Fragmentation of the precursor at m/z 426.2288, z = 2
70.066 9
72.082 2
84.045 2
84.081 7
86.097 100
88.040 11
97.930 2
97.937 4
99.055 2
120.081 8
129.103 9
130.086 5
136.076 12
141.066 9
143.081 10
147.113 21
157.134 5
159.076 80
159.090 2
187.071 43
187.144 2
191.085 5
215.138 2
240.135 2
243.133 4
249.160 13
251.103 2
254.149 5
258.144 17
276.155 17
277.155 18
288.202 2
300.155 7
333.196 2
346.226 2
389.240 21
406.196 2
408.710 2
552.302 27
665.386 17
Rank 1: DALYLEK
Confidence: 99%
Not ruled out: none close
Calculated monoisotopic mass: 850.4436 Da; Precursor mass error: -0.7 ppm; Matched intensity: 85%; Backbone bonds with an ion: 5 of 6; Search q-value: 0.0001; Protein: Ferritin (NEMVEDRAFT_v1g208427, A7S8I5); Observed mass: 850.443 Da
Fragment assignments:
immonium L/I 86.097
a2 159.076
b2 187.071
y4 552.302
y3 389.240
y1 147.113
internal LY 277.155
y2 276.155
y2-H2O 258.144
y5 665.386
internal LY-CO 249.160
immonium Y 136.076
a1 88.040
y1-H2O 129.103
immonium K-NH3 84.081
b3 300.155
y1-NH3 130.086
internal LE 243.133
immonium E-H2O 84.045
internal LE-CO 215.138
internal YLE 406.196
y5++ 333.196

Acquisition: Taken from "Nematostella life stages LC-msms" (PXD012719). In terms of species, the sample is from Nematostella vectensis. Peptides were generated by digestion with trypsin. The spectra come from Q Exactive, and fragmentation was by HCD.